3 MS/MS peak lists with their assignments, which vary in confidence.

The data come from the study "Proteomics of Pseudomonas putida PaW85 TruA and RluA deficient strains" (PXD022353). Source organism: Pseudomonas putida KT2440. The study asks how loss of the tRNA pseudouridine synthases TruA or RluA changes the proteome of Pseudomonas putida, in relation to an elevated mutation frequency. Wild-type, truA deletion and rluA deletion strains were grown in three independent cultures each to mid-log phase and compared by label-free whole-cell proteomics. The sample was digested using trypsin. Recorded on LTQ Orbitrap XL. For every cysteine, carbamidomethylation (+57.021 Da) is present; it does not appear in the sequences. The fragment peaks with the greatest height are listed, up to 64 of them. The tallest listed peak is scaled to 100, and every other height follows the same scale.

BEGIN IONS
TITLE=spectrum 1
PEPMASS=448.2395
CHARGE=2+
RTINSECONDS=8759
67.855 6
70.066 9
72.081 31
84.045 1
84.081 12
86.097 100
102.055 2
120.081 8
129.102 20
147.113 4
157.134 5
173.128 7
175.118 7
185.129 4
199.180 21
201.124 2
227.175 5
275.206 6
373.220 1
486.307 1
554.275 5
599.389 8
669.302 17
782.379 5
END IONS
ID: ILDFMTR [70%]; alternatively LLDFMTR [25%]
Mass alone cannot separate the I and L versions.
Peak identities under the best match: immonium L/I at 86.097 | immonium F at 120.081 | y1 at 175.118 | a2 at 199.180 | b2 at 227.175 | y4 at 554.275 | y5 at 669.302 | y6 at 782.379

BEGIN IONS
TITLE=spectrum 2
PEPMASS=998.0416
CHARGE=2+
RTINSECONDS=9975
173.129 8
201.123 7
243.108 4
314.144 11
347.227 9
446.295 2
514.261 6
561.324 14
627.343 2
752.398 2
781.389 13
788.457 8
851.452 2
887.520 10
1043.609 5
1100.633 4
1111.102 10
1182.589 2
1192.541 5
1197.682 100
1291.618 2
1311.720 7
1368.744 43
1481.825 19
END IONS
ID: TVANQLGNPGGVVNIDVSLK [99%]
Mods: none; Explained intensity: 92%; Residues whose order the peaks leave open: T1-V2, A3-Q5, G11-V12, N14-I15, S18-K20
Peak identities: a2 at 173.129 | b2 at 201.123 | int NQ at 243.108 | int ANQ at 314.144 | y3 at 347.227 | y4 at 446.295 | b5 at 514.261 | y5 at 561.324 | b6 at 627.343 | b8-NH3 at 781.389 | y7 at 788.457 | y8 at 887.520 | y10 at 1043.609 | y11 at 1100.633 | y12 at 1197.682 | y13 at 1311.720 | y14 at 1368.744 | y15 at 1481.825

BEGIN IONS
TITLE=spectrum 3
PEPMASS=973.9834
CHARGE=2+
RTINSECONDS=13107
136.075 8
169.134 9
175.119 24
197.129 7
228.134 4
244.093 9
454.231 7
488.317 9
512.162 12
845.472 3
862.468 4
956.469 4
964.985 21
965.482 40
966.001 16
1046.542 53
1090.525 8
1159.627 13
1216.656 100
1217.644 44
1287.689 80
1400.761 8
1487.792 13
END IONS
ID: QDSESLAGLSNELDTLVR [99%]
Mods: none; Explained intensity: 75%; Residues whose order the peaks leave open: Q1-D2, S3-E4, S10-N11, E12-D14, T15-V17
Peak identities: y1 at 175.119 | b2 at 244.093 | y4 at 488.317 | y7 at 845.472 | p-H2O^2 at 964.985 | p-NH3^2 at 965.482 | y9 at 1046.542 | y10 at 1159.627 | y11 at 1216.656 | y12 at 1287.689 | y13 at 1400.761 | y14 at 1487.792